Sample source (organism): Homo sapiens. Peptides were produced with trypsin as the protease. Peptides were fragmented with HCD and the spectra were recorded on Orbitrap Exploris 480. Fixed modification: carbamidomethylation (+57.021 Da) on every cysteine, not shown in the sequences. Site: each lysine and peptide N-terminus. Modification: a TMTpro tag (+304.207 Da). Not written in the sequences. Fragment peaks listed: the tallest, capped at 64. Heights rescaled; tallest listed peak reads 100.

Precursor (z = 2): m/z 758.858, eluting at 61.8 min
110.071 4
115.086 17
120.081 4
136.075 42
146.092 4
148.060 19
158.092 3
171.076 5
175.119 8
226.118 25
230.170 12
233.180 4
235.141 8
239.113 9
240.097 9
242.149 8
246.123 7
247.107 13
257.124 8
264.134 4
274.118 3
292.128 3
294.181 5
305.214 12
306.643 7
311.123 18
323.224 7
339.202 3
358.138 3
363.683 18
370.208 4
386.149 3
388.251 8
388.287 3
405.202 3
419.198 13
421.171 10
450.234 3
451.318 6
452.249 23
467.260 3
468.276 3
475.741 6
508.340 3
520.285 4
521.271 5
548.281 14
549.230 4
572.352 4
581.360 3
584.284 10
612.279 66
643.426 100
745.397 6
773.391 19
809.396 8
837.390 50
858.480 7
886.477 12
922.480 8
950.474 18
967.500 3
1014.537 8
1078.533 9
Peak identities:
- 148.060: y1 +E
- 311.123: y2 +Y
- 452.249: b1 +M[+15.9949]
- 612.279: b2 +C
- 837.390: b4 +PQ
- 950.474: b5 +L
- 1078.533: b6 +Q
- 421.171: y3-H2O
- 549.230: y4-H2O
- 548.281: b2-CH4SO
- 773.391: b4-CH4SO
- 886.477: b5-CH4SO
- 1014.537: b6-CH4SO
- 584.284: a2
- 809.396: a4
- 922.480: a5
- 339.202: int PQL
- 370.208: int QLQ
- 386.149: int CPQ
- 467.260: int PQLQ
- 136.075: imm(Y)
- 305.214: tag ion
Interpretation: M[+15.9949]CPQLQQYE
Confidence: very strong, 99%
Not ruled out: none
Modified residues: oxidation on M1 | Calculated monoisotopic mass: 1515.7022 Da | Intensity explained: 49% | Backbone bonds with an ion: 7 of 8 | Protein: Alpha-2-macroglobulin (A2M, P01023) | Location: 688-696 | Species: Homo sapiens | Measured neutral mass: 1515.701 Da | Termini: one end was not made by the enzyme | Order taken from the database: P3-Q4